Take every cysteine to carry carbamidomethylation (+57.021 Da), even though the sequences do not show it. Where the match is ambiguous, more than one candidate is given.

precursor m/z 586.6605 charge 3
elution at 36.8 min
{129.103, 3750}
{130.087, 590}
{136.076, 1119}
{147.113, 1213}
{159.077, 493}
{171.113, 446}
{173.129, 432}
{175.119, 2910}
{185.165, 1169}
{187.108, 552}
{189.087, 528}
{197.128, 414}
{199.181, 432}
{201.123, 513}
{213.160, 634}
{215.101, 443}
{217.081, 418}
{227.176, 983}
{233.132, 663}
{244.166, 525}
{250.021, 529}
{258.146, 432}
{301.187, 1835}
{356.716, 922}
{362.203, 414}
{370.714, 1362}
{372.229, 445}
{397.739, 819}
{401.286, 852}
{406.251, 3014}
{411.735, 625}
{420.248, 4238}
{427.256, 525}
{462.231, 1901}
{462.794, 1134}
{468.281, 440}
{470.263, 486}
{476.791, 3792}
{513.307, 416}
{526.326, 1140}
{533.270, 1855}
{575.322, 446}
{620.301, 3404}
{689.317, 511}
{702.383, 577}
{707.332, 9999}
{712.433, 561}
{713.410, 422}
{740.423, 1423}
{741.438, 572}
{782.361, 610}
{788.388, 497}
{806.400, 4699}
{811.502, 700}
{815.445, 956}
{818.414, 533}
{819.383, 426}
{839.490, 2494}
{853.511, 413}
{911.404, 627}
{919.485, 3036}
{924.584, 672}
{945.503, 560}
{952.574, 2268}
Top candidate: KPRPNFVLVSSASAER (firm, 99%)
Matched intensity: 63%
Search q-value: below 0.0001
Taxon: Ectocarpus siliculosus
Neutral mass: 1756.960 Da
Assigned peaks: 159.08 (internal SA) | 175.12 (y1) | 185.17 (internal VL-CO) | 187.11 (internal VS) | 213.16 (internal VL) | 362.20 (b6-NH3²⁺) | 370.71 (b6²⁺) | 411.74 (b7-NH3²⁺) | 420.25 (b7²⁺) | 462.23 (y4) | 468.28 (b8-NH3²⁺) | 476.79 (b8²⁺) | 526.33 (b9²⁺) | 533.27 (y5) | 620.30 (y6) | 689.32 (y7-H2O) | 707.33 (y7) | 740.42 (b6) | 788.39 (y8-H2O) | 806.40 (y8) | 815.45 (y15²⁺) | 839.49 (b7) | 919.49 (y9) | 924.58 (a8) | 952.57 (b8)

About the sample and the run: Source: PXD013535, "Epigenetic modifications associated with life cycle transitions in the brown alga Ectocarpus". Species of origin: Ectocarpus siliculosus. Sample details: strain: Ec32; material: histones from isolated nuclei; extract: acid-extracted histones, SDS-PAGE gel band, protease digest. The digestion used trypsin. Instrument: Q Exactive HF-X, HCD.